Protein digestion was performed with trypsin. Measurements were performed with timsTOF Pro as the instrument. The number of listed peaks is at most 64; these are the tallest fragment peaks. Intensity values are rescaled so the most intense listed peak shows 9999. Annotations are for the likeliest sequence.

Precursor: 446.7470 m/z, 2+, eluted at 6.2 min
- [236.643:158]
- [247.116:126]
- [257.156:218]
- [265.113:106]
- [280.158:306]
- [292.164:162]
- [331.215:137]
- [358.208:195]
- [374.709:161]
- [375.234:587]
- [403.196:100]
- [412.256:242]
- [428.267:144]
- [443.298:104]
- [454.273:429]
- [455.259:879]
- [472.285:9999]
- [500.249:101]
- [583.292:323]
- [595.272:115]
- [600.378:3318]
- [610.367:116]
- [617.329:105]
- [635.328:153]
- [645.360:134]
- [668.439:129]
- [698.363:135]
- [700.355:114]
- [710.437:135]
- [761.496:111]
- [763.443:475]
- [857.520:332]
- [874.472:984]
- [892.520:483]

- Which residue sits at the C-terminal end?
  The residue is arginine (R).

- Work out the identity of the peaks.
  375.234: y3 | 472.285: y4 | 236.643: y4^2 | 600.378: y5 | 763.443: y6 | 257.156: y2-17 | 358.208: y3-17 | 454.273: y4-18 | 455.259: y4-17 | 403.196: b3-18 | 500.249: b4-18 | 700.355: b6-18 | 265.113: a2 | 292.164: int. YK

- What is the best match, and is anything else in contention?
  EYKPTVR (0.99)